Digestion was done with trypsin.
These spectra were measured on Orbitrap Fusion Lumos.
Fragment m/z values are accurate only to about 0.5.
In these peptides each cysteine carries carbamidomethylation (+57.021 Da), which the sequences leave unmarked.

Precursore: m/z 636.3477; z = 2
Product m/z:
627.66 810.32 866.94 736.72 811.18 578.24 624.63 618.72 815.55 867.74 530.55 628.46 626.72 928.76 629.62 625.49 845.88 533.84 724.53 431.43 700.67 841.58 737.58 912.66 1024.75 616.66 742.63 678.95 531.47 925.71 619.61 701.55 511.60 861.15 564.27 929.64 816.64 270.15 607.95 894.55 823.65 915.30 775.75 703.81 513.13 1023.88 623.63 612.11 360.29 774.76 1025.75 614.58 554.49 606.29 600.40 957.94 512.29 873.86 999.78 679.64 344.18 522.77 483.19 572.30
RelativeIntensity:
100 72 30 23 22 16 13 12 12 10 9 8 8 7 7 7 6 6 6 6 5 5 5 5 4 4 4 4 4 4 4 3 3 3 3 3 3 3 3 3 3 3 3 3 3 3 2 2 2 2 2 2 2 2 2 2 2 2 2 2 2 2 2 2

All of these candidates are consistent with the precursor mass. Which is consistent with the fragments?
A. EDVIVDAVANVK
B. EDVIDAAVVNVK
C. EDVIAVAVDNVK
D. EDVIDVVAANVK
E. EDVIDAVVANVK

Answer: E (EDVIDAVVANVK). A count of matched b and y ions gives 10 for A, 8 for B, 7 for C, 9 for D and 12 for E.

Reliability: confident
Annotated peaks: 431.43 y4; 530.55 y5; 531.47 y5 isotope; 554.49 b5-H2O; 627.66 precursor-H2O++; 700.67 y7; 724.53 b7-H2O; 742.63 b7; 815.55 y8; 816.64 y8 isotope; 823.65 b8-H2O; 841.58 b8; 894.55 b9-H2O; 912.66 b9; 928.76 y9; 929.64 y9 isotope